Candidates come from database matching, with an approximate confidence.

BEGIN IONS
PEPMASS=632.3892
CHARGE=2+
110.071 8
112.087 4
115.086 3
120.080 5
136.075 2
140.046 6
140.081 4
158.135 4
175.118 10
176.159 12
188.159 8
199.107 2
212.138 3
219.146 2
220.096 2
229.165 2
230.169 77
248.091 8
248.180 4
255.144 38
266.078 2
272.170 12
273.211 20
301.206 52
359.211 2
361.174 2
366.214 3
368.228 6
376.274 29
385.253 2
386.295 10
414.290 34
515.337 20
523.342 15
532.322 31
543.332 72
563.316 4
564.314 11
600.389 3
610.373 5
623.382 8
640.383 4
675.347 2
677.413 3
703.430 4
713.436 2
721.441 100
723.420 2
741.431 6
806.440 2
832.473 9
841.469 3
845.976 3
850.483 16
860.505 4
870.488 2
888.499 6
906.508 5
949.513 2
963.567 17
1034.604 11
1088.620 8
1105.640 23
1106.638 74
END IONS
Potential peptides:
- [+229.1629]-ALEPTFK[+229.1629] (0.99)
Elemental formula: C54[13C]8H100N10[15N]2O15; Theoretical neutral mass: 1262.7640 Da; Error: -0.1 ppm; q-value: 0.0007; Neutral mass: 1262.764 Da; Order taken from the database: none
Peak identities:
y4	721.441
whole tag	230.169
b3	543.332
b1	301.206
b2	414.290
y1	376.274
a1	273.211
a3	515.337
y6	963.567
y5	850.483
y2	523.342
a2	386.295
y5-H2O	832.473
parent-H2O²⁺	623.382
b6	888.499
b5	741.431
imm(F)	120.080
y4-H2O	703.430
a6	860.505
b4	640.383
b5-H2O	723.420
a5	713.436
PT internal	199.107
b6-H2O	870.488

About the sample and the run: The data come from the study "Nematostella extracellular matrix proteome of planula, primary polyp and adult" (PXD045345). Sampled organism(s): Nematostella vectensis. Experimental condition: material: decellularized mesoglea (extracellular matrix). The digesting enzyme was trypsin. MS instrument: Q Exactive.